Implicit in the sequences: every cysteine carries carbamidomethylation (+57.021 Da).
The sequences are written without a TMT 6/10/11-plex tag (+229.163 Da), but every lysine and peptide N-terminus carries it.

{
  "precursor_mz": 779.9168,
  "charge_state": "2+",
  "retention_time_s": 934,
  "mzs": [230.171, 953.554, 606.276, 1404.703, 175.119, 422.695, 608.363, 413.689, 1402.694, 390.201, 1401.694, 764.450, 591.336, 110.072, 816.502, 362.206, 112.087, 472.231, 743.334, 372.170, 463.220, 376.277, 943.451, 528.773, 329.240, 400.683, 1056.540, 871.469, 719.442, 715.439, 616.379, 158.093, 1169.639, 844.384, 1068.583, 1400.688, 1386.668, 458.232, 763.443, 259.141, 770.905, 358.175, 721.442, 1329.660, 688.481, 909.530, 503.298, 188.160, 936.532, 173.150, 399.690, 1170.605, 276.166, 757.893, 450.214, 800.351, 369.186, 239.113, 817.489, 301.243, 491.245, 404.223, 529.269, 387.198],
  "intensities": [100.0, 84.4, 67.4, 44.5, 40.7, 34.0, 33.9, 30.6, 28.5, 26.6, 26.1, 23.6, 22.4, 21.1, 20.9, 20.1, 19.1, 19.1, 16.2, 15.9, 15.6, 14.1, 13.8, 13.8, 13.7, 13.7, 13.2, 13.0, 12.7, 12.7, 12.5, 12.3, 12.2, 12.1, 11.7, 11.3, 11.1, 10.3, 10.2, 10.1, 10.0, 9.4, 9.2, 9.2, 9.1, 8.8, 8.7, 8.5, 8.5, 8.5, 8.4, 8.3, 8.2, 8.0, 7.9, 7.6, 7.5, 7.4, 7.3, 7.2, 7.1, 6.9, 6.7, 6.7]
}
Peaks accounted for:
  110.072 imm(H)
  112.087 imm(R-NH3)
  158.093 y1-NH3
  175.119 y1
  230.171 whole tag
  239.113 internal HT
  259.141 y2-NH3
  276.166 y2
  362.206 a1
  387.198 y3-NH3
  390.201 b1
  404.223 y3
  413.689 b5-H2O^2
  422.695 b5^2
  463.220 b6-H2O^2
  472.231 b6^2
  491.245 b2
  503.298 y4
  528.773 b7^2
  606.276 b3
  616.379 y5
  715.439 y6
  743.334 b4
  770.905 p-H2O^2
  816.502 y7
  844.384 b5
  936.532 y8-NH3
  943.451 b6
  953.554 y8
  1056.540 b7
  1068.583 y9
  1169.639 y10
Best match: CTDHTVLVQTR (firm, 99%)
Elemental formula: C62[13C]4H112N19[15N]O21S; Mass error: +3.5 ppm; Matched intensity: 62%; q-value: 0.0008; Protein: Fibronectin (FN1, P02751); Protein positions: 401-411; Precursor neutral mass: 1557.819 Da; Termini: one end was not made by the enzyme

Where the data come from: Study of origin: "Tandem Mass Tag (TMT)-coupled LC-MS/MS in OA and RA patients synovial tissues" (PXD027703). Sample organism: Homo sapiens. Recorded for this sample: run type: fraction series; material: synovial tissue; mixed groups: rheumatoid arthritis pools and osteoarthritis pools; extract: high pH reversed-phase peptide fraction. The digestion used trypsin. Fragmentation was carried out by HCD, with Q Exactive as the instrument.